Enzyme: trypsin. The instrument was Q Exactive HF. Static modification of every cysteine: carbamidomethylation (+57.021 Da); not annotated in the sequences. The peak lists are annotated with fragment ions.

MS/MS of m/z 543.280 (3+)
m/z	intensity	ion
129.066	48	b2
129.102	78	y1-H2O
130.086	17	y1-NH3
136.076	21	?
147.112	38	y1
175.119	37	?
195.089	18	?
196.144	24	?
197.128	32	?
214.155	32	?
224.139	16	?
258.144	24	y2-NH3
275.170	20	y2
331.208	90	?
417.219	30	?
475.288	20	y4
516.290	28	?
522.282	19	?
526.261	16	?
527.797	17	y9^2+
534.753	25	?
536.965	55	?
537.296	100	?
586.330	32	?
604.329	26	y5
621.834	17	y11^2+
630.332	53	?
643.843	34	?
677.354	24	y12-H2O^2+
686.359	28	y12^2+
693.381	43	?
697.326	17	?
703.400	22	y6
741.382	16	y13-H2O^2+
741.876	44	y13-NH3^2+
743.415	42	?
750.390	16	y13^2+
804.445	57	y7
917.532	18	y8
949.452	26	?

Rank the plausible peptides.
GAQETSHITVETVQK (confident, 99%)
Another precursor seems to contribute: QLVDKDGKLNVQNR (3+), giving 175.119 -> y1 | 417.219 -> y3 | 516.290 -> y4 | 630.332 -> y5 | 743.415 -> y6